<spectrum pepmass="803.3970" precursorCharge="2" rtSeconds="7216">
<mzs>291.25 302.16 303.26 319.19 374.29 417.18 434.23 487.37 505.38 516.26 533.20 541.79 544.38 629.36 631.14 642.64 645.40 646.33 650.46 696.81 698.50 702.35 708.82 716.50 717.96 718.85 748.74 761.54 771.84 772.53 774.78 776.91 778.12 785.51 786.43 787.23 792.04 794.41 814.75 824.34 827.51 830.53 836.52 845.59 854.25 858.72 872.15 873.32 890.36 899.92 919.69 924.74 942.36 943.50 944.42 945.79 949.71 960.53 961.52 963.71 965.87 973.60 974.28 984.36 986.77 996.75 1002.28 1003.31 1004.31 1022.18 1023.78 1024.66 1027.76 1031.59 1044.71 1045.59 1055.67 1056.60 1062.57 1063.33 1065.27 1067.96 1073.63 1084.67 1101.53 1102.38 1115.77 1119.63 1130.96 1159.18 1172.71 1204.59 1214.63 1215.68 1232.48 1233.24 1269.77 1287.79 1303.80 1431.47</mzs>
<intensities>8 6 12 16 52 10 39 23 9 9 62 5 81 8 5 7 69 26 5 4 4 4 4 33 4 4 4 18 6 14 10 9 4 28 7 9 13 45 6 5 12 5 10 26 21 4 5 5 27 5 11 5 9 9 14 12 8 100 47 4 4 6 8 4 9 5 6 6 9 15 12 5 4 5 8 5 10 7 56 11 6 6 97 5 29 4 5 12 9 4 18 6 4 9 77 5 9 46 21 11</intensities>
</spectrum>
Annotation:
a2	291.25
b2-NH3	302.16
y2	303.26
b2	319.19
y3	374.29
b3-NH3	417.18
b3	434.23
y4	487.37
a4	505.38
b4-NH3	516.26
b4	533.20
y5	544.38
b5-NH3	629.36
y6	645.40
b5	646.33
y7-H2O	698.50
y7	716.50
y13++	717.96
b6	761.54
precursor-H2O++	794.41
y8-H2O	827.51
y8	845.59
b7	890.36
b8-H2O or y9-NH3	943.50
b8-NH3	944.42
y9	960.53
b9	1062.57
y10	1073.63
b10-H2O	1101.53
b10-H2O isotope	1102.38
b10	1119.63
y11	1172.71
b11-H2O	1214.63
b11-NH3	1215.68
y12	1287.79
b12	1303.80
Best hit: [+57.0215]-NFDVLDEATGLAQR (high)
PTMs: carbamidomethylation on the N-terminus
Calculated mass: 1604.7794 Da
Share of listed intensity explained: 63%
Cleavages seen: 12 of 13
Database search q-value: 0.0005

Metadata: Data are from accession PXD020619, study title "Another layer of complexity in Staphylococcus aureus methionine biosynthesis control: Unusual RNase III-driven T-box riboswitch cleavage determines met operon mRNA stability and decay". The sample analysed here came from Staphylococcus aureus subsp. aureus str. Newman. The proteins underwent trypsin digestion. Frag. method: CID. Expect fragment mass errors of up to 0.5 m/z.